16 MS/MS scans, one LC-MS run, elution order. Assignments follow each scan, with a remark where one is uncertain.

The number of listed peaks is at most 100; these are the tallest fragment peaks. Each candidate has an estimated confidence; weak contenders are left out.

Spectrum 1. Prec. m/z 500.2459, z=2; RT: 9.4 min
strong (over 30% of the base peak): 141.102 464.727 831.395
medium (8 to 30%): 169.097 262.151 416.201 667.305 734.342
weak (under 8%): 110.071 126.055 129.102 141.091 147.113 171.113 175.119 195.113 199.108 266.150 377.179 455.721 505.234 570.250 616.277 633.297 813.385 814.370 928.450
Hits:
  APPTQQDSR, probability 0.99
Precursor mass error: -0.9 ppm
Backbone bonds with an ion: 8 of 8
Protein: Mimecan (OGN, P20774)
Species: Homo sapiens
Cleavage: one end was not made by the enzyme
Annotated peaks: a2 (141.102) | b2 (169.097) | PT-CO internal (171.113) | y1 (175.119) | PP internal (195.113) | PT internal (199.108) | y2 (262.151) | b3 (266.150) | y3 (377.179) | y7++ (416.201) | y8-H2O++ (455.721) | y8++ (464.727) | y4 (505.234) | PTQQD internal (570.250) | y5 (633.297) | PPTQQD internal (667.305) | y6 (734.342) | y7-H2O (813.385) | y7-NH3 (814.370) | y7 (831.395) | y8 (928.450)

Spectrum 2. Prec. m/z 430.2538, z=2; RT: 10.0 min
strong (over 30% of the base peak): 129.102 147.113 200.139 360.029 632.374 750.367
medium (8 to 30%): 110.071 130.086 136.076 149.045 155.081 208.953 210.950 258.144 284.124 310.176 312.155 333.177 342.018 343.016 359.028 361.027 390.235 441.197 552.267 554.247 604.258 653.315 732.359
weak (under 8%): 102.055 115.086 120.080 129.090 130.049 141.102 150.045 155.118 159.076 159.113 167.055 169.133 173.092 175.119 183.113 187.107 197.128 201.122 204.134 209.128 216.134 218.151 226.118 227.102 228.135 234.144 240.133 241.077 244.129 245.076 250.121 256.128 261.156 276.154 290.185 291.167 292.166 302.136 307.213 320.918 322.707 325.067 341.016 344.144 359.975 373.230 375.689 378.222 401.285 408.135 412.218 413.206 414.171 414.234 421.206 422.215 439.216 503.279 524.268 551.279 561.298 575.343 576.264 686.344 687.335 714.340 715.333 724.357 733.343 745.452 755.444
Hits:
  NLGK[+57.0215]VGSK, probability 0.90
Precursor mass error: +0.8 ppm
Backbone bonds with an ion: 7 of 7
Protein: Albumin (ALB, P02768)
Species: Homo sapiens
Annotated peaks: y1-H2O (129.102) | y1-NH3 (130.086) | y1 (147.113) | y4-NH3++ (187.107) | a2 (200.139) | y2-H2O (216.134) | VGS-H2O internal (226.118) | b2 (228.135) | y2 (234.144) | VGS internal (244.129) | y3 (291.167) | y7++ (373.230) | y4 (390.235) | y5 (575.343) | y6 (632.374) | y7 (745.452)

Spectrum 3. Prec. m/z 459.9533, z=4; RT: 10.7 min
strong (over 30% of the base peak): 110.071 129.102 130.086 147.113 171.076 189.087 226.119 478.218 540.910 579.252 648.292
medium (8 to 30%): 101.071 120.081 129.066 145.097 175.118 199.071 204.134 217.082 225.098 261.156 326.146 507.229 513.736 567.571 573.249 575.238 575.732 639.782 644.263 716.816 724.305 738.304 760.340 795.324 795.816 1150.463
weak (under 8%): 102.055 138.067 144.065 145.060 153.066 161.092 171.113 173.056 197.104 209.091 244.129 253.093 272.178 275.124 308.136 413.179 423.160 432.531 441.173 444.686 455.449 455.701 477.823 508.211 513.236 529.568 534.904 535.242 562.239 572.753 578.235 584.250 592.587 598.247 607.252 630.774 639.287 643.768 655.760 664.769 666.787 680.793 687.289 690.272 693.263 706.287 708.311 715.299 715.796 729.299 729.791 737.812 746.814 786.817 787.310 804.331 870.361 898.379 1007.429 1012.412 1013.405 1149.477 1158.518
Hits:
  TDTSHHDQDH[+57.0215]PTFNK, probability 0.50
  TDTSHH[+57.0215]DQDHPTFNK, probability 0.10
  TDTSHHDQD[+57.0215]HPTFNK, probability 0.05
  TDTSHHD[+57.0215]QDHPTFNK, probability 0.05
Annotated peaks for the first candidate: Imm-Q (101.071) | Imm-H (110.071) | Imm-F (120.081) | y1-H2O (129.102) | y1-NH3 (130.086) | y1 (147.113) | a2 (189.087) | SH-CO internal (197.104) | b2-H2O (199.071) | b2 (217.082) | SH internal (225.098) | y2-NH3 (244.129) | HD internal (253.093) | y2 (261.156) | HH internal (275.124) | TSH-H2O internal (308.136) | TSH internal (326.146) | y10+++ (432.531) | DTSH internal (441.173) | prec-H2O++++ (455.449) | prec-NH3++++ (455.701) | y11+++ (478.218) | y12+++ (507.229) | y8-NH3++ (513.736) | y13+++ (540.910) | y14+++ (579.252) | y10-H2O++ (639.287) | y10-NH3++ (639.782) | y10++ (648.292) | b11-H2O++ (655.760) | b11++ (664.769) | b12-H2O++ (706.287) | y11-NH3++ (708.311) | b12++ (715.299) | b12++ iso1 (715.796) | y11++ (716.816) | y12++ (760.340) | y9 (1158.518)

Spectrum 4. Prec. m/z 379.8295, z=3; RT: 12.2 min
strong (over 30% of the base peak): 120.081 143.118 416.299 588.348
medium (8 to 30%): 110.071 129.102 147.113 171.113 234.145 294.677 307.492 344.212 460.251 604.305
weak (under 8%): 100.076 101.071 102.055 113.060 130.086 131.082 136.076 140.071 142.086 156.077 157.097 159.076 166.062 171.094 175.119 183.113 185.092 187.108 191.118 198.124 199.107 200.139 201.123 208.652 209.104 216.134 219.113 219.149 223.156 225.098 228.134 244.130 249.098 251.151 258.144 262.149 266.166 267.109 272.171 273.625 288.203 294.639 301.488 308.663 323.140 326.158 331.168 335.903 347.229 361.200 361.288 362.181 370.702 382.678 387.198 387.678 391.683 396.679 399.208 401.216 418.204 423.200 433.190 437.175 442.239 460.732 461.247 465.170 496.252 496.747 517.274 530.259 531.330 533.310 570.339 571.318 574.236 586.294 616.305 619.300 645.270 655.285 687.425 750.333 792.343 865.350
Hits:
  ASNDMYH[+57.0215]SR, probability 0.25
Annotated peaks: Imm-H (110.071) | a2 (131.082) | Imm-Y (136.076) | b2 (159.076) | y1 (175.119) | y2 (262.149) | y6++ (433.190) | y4 (619.300) | y5 (750.333) | y6 (865.350)

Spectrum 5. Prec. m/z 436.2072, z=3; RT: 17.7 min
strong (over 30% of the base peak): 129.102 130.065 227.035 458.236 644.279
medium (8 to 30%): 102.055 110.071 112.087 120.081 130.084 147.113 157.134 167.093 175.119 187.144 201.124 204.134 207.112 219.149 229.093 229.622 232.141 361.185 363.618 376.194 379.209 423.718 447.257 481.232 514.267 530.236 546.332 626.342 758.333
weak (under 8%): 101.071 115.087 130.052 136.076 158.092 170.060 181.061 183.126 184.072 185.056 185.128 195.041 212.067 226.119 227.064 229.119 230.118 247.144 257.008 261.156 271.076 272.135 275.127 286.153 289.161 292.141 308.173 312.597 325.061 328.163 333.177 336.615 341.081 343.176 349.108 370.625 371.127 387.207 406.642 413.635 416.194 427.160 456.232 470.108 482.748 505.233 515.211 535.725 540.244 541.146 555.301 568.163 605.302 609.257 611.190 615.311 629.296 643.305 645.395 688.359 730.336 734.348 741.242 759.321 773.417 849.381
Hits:
  ALH[+57.0215]PEEDPEGR, probability 0.70
Annotated peaks: Imm-E (102.055) | Imm-H (110.071) | Imm-R-NH3 (112.087) | a2 (157.134) | y1-NH3 (158.092) | y1 (175.119) | b2 (185.128) | y4++ (229.622) | y2 (232.141) | y3-H2O (343.176) | y3 (361.185) | b3 (379.209) | y4 (458.236) | b5 (605.302) | b6 (734.348) | b7 (849.381)

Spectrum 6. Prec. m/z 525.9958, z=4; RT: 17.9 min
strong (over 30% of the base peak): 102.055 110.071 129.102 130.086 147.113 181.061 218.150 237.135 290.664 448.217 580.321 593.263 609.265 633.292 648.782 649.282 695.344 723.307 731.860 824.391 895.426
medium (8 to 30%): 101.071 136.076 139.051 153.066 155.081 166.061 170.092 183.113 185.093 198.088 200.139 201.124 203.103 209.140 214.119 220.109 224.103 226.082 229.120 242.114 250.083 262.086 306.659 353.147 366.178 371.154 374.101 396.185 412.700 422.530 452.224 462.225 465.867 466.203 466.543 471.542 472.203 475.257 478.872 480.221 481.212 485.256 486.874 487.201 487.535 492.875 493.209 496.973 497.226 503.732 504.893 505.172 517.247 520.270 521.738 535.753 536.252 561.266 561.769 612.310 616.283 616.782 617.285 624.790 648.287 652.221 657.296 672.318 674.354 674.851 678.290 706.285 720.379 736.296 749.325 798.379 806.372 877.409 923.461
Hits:
  VHENENIGTTE[-18.0106]PGEHQEAK, probability 0.60
  VHENENIGT[-18.0106]TEPGEHQEAK, probability 0.15
  VHENENIGTT[-18.0106]EPGEHQEAK, probability 0.15
Protein: SPARC-like protein 1 (SPARCL1, Q14515)
Species: Homo sapiens
Annotated peaks for the first candidate: Imm-Q (101.071) | Imm-E (102.055) | Imm-H (110.071) | y1-H2O (129.102) | y1-NH3 (130.086) | y1 (147.113) | y2-H2O (200.139) | y2-NH3 (201.124) | a2 (209.140) | y2 (218.150) | b2 (237.135) | y5++ (306.659) | b3 (366.178) | GTTE[-18.0106] internal (371.154) | y12+++ (422.530) | y8++ (448.217) | a4 (452.224) | HQEA internal (466.203) | y4 (475.257) | b4 (480.221) | y9++ (503.732) | prec-NH3++++ (521.738) | b5 (609.265) | y5 (612.310) | y12++ (633.292) | b6-NH3 (706.285) | b6 (723.307) | y7 (798.379) | y8-H2O (877.409) | y8 (895.426)

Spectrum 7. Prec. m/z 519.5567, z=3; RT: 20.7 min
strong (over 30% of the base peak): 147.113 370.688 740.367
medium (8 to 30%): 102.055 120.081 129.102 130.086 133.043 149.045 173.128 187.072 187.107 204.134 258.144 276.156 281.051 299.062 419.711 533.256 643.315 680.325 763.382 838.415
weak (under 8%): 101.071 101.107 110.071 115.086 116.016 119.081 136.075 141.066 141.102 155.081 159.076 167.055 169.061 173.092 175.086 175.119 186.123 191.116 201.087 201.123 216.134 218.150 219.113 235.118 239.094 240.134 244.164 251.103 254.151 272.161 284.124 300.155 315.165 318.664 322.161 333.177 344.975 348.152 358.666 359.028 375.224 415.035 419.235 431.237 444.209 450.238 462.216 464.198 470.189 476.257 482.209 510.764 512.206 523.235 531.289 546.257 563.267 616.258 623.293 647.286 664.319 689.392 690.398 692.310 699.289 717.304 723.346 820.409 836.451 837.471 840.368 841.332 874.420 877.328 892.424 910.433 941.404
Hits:
  ADDK[+57.0215]ETC[+57.0215]FAEEGK, probability 0.65
  ADD[+57.0215]KETC[+57.0215]FAEEGK, probability 0.05
Annotated peaks for the first candidate: Imm-K (101.107) | Imm-E (102.055) | Imm-F (120.081) | y1-H2O (129.102) | y1-NH3 (130.086) | Imm-C(cam) (133.043) | y1 (147.113) | a2 (159.076) | b2-H2O (169.061) | y2-H2O (186.123) | b2 (187.072) | y2-NH3 (187.107) | y2 (204.134) | y3-H2O (315.165) | y3 (333.177) | FAE internal (348.152) | y4-H2O (444.209) | y4 (462.216) | b4-NH3 (470.189) | y5 (533.256) | b5 (616.258) | y6 (680.325) | b6-H2O (699.289) | b6 (717.304) | b7 (877.328) | y8 (941.404)

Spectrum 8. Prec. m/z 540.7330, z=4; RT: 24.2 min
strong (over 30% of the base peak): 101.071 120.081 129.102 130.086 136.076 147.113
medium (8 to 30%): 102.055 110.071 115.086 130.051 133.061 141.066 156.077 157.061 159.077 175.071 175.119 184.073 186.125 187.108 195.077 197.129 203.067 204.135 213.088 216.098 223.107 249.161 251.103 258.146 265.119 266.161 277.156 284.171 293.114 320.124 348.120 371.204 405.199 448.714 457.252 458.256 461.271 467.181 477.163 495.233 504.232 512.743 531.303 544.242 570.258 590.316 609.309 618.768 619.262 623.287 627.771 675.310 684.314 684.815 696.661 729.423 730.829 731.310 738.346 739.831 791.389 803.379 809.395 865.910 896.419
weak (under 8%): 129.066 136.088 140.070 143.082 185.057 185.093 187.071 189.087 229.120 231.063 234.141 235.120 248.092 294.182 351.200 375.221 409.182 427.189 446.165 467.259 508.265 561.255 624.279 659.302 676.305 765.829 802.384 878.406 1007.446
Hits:
  DSYETSQLD[-18.0106]DQSAETHSHK, probability 0.30
  DSYET[-18.0106]SQLDDQSAETHSHK, probability 0.20
  DSYE[-18.0106]TSQLDDQSAETHSHK, probability 0.15
  DSYETSQLDD[-18.0106]QSAETHSHK, probability 0.10
Annotated peaks for the first candidate: Imm-Q (101.071) | Imm-E (102.055) | Imm-H (110.071) | y1-H2O (129.102) | y1-NH3 (130.086) | Imm-Y (136.076) | SA-H2O internal (141.066) | y1 (147.113) | SA internal (159.077) | a2 (175.071) | b2-H2O (185.057) | TS internal (189.087) | b2 (203.067) | SQ internal (216.098) | SY-CO internal (223.107) | SY internal (251.103) | YE-CO internal (265.119) | y2-H2O (266.161) | y2 (284.171) | YE internal (293.114) | b3-H2O (348.120) | y3 (371.204) | y7++ (405.199) | y8++ (448.714) | b4-H2O (477.163) | y9-NH3++ (504.232) | y4 (508.265) | y9++ (512.743) | y10-H2O++ (561.255) | y10++ (570.258) | y5 (609.309) | y11++ (618.768) | y12++ (675.310) | y13-NH3++ (730.829) | y6 (738.346) | y7-H2O (791.389) | y7 (809.395) | y8-H2O (878.406) | y8 (896.419) | y9-NH3 (1007.446)

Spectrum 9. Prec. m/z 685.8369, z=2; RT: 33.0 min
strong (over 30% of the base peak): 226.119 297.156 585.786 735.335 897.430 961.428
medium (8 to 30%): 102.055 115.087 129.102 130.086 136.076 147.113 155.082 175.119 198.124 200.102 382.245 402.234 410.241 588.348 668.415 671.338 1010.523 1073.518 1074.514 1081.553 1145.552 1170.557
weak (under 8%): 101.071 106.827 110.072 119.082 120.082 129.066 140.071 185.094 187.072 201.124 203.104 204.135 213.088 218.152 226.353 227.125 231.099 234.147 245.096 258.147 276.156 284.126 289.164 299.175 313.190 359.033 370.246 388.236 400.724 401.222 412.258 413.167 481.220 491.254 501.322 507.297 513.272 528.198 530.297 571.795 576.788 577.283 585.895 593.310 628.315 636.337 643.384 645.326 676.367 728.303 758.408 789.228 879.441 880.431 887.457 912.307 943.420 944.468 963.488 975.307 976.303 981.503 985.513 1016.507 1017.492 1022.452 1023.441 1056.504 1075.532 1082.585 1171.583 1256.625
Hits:
  PQALPEPM[+15.9949]QESK, probability 0.95
Precursor mass error: +3.3 ppm
Backbone bonds with an ion: 8 of 11
Protein: Chromogranin-A (CHGA, P10645)
Species: Homo sapiens
Annotated peaks: Imm-Q (101.071) | Imm-E (102.055) | y1-H2O (129.102) | y1-NH3 (130.086) | y1 (147.113) | a2 (198.124) | QA internal (200.102) | b2 (226.119) | y2 (234.147) | PM[+15.9949] internal (245.096) | b3 (297.156) | QAL internal (313.190) | a4 (382.245) | b4 (410.241) | y8++ (481.220) | b5 (507.297) | b6 (636.337) | y6-CH4SO (671.338) | y6 (735.335) | b8 (880.431) | y8-CH4SO (897.430) | y8-H2O (943.420) | y8 (961.428) | y9-CH4SO (1010.523) | y9-H2O (1056.504) | y9 (1074.514) | y10-CH4SO (1081.553) | y10 (1145.552)

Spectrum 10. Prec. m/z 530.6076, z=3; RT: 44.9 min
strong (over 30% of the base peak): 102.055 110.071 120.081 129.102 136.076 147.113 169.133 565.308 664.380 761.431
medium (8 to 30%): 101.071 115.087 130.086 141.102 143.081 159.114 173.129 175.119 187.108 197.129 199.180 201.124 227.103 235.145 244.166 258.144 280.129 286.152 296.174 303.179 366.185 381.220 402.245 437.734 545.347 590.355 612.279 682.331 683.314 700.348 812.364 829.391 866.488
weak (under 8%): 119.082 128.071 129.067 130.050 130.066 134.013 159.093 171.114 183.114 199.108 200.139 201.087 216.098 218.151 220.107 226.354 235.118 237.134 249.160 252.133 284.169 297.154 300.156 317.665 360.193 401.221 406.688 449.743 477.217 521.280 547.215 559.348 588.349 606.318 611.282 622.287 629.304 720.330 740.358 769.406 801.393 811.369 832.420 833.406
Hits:
  QK[+57.0215]WEAEPVYVQR, probability 0.70
Annotated peaks: a1 (101.071) | Imm-E (102.055) | Imm-Y (136.076) | Imm-W (159.093) | PV-CO internal (169.133) | y1 (175.119) | PV internal (197.129) | EP-CO internal (199.108) | EA internal (201.087) | EP internal (227.103) | y2-NH3 (286.152) | b2-H2O (296.174) | b2-NH3 (297.154) | y2 (303.179) | PVY internal (360.193) | y6++ (381.220) | y3 (402.245) | b6-NH3++ (406.688) | y4 (565.308) | b4-NH3 (612.279) | b4 (629.304) | y5 (664.380) | b5-H2O (682.331) | b5-NH3 (683.314) | b5 (700.348) | y6 (761.431) | a6 (801.393) | b6-H2O (811.369) | b6-NH3 (812.364) | b6 (829.391)

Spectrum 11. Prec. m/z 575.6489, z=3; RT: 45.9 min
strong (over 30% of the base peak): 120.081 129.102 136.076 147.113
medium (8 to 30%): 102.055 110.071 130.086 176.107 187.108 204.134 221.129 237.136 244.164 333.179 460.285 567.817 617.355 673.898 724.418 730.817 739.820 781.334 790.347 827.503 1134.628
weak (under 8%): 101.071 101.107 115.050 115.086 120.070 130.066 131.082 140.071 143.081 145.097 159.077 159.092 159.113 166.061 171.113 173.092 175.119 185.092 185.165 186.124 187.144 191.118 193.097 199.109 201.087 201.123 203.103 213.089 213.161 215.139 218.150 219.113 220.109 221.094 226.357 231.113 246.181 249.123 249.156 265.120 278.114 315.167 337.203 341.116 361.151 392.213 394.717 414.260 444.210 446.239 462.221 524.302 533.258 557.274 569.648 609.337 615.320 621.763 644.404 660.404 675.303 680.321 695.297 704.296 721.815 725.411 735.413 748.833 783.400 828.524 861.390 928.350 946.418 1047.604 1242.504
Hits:
  GGYTLVSGYPKRLEK[+57.0215], probability 0.40
  GGYTLVSGYPKRLE[+57.0215]K, probability 0.30
  GGYTLVSGYPK[+57.0215]RLEK, probability 0.05
Annotated peaks for the first candidate: Imm-K (101.107) | Imm-E (102.055) | b2 (115.050) | Imm-Y (136.076) | y1-H2O (186.124) | y1-NH3 (187.108) | y1 (204.134) | b3 (278.114) | y2-H2O (315.167) | y2 (333.179) | b4-H2O (361.151) | y6++ (414.260) | GYPK internal (446.239) | y8++ (524.302) | y9++ (567.817) | prec-H2O+++ (569.648) | y10++ (617.355) | y11++ (673.898) | y12++ (724.418) | y6 (827.503) | y8 (1047.604) | y9 (1134.628)

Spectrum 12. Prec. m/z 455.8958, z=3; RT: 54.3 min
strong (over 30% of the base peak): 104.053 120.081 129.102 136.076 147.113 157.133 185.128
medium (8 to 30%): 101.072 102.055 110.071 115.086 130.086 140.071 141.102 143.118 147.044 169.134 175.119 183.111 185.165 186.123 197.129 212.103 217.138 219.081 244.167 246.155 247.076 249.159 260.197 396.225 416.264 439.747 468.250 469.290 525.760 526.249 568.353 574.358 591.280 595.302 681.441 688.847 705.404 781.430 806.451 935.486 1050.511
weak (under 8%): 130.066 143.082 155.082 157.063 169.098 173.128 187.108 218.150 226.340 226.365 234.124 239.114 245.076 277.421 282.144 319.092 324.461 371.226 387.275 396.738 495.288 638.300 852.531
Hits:
  ALMDETMK[+57.0215]ELK, probability 0.75
Annotated peaks: Imm-E (102.055) | Imm-M (104.053) | y1-H2O (129.102) | y1-NH3 (130.086) | y1 (147.113) | a2 (157.133) | b2 (185.128) | y2 (260.197) | y3-H2O (371.226) | y7++ (468.250) | y8++ (525.760) | y4 (574.358) | y9++ (591.280) | y6 (806.451) | y7 (935.486) | y8 (1050.511)

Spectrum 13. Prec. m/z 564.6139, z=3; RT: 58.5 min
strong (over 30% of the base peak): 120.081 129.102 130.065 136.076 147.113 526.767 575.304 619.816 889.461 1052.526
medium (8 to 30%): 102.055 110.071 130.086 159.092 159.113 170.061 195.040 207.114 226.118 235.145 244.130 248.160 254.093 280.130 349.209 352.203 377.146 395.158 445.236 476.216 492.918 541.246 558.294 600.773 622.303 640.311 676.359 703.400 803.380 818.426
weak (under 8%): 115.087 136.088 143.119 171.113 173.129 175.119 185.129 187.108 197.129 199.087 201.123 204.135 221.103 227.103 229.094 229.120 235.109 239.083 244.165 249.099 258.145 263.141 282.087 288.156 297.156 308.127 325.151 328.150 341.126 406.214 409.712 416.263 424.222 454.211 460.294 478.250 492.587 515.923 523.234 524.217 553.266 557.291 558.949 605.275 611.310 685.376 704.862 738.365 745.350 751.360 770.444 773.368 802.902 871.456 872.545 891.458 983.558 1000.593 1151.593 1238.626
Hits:
  N[-17.0265]WGLSVYADKPETTK, probability 0.70
Annotated peaks: Imm-E (102.055) | y1-H2O (129.102) | y1-NH3 (130.086) | Imm-Y (136.076) | GL-CO internal (143.119) | y1 (147.113) | Imm-W (159.092) | SV-CO internal (159.113) | GL internal (171.113) | LS-CO internal (173.129) | SV internal (187.108) | LS internal (201.123) | YA-CO internal (207.114) | PE internal (227.103) | YA internal (235.109) | VY-CO internal (235.145) | DK internal (244.130) | y2 (248.160) | GLS internal (258.145) | VY internal (263.141) | y5++ (288.156) | PET internal (328.150) | b3 (341.126) | y3 (349.209) | y6++ (352.203) | y7++ (409.712) | y8++ (445.236) | b4 (454.211) | y4 (478.250) | b5-H2O (523.234) | b5-NH3 (524.217) | y9++ (526.767) | b5 (541.246) | y5-H2O (557.291) | y5 (575.304) | y11-NH3++ (611.310) | y11++ (619.816) | b6-H2O (622.303) | b6 (640.311) | y12++ (676.359) | y6 (703.400) | y13++ (704.862) | b14++ (773.368) | b7 (803.380) | y7 (818.426) | y8-H2O (871.456) | y8 (889.461) | y9 (1052.526) | y10 (1151.593) | y11 (1238.626)

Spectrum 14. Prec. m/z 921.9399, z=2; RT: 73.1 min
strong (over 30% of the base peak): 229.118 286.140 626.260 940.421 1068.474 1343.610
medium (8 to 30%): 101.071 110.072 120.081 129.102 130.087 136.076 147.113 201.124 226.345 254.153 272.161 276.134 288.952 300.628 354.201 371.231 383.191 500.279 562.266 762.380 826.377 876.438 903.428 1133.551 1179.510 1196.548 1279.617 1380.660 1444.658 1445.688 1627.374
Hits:
  VEGLTFQQNSLNW[+31.9898]M[+15.9949]K, probability 0.90
Precursor mass error: +1.9 ppm
Backbone bonds with an ion: 10 of 14
Protein: Angiotensinogen (AGT, P01019)
Species: Homo sapiens
Annotated peaks: Imm-Q (101.071) | Imm-F (120.081) | y1-H2O (129.102) | y1-NH3 (130.087) | y1 (147.113) | a2 (201.124) | b2 (229.118) | GLT-H2O internal (254.153) | GLT internal (272.161) | FQ internal (276.134) | b3 (286.140) | b5 (500.279) | y4-CH4SO (562.266) | y4 (626.260) | y6-CH4SO (762.380) | y6 (826.377) | y7 (940.421) | y8 (1068.474) | y9-NH3 (1179.510) | y9 (1196.548) | y10 (1343.610) | y11-CH4SO (1380.660) | y11 (1444.658)

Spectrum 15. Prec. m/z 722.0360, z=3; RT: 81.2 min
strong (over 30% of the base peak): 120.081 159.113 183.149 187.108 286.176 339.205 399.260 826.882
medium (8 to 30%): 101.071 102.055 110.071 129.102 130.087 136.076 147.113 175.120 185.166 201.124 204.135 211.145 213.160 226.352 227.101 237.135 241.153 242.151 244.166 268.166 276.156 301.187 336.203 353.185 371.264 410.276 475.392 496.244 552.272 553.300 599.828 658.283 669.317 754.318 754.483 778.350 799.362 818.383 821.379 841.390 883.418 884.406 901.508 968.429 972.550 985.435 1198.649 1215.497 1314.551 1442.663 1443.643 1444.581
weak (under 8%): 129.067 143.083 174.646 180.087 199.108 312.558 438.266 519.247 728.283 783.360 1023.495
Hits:
  SVVLIPLGAVDDGEH[+57.0215]SQNEK, probability 0.70
Annotated peaks: Imm-Q (101.071) | Imm-E (102.055) | Imm-H (110.071) | GA internal (129.067) | y1-H2O (129.102) | y1-NH3 (130.087) | y1 (147.113) | a2 (159.113) | IP-CO internal (183.149) | VL-CO internal (185.166) | b2 (187.108) | IP internal (211.145) | VL internal (213.160) | LGA internal (242.151) | b3-H2O (268.166) | y2 (276.156) | b3 (286.176) | PLGA internal (339.205) | a4 (371.264) | b4 (399.260) | PLGAVD internal (553.300) | y14++ (778.350) | y6 (799.362) | y15++ (826.882) | y16++ (883.418) | y8 (985.435) | y10 (1215.497) | y11 (1314.551)

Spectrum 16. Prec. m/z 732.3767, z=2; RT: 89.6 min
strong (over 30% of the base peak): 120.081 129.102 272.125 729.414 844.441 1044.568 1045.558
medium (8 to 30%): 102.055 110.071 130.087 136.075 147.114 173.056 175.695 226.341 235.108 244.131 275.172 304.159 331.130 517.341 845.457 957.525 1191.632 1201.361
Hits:
  DGVFSLDPDTGVIK picked at isotope +1, probability 0.99
Backbone bonds with an ion: 8 of 13
Protein: Protocadherin Fat 2 (FAT2, Q9NYQ8)
Species: Homo sapiens
Annotated peaks: Imm-F (120.081) | y1-H2O (129.102) | y1-NH3 (130.087) | y1 (147.114) | b2 (173.056) | FS internal (235.108) | a3 (244.131) | b3 (272.125) | y5 (517.341) | y7 (729.414) | y8 (844.441) | y9 (957.525) | y10 (1044.568) | y11 (1191.632)

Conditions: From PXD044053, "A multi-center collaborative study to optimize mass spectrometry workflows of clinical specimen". organism=Homo sapiens. Digestion protease: trypsin. Fragmentation type: HCD.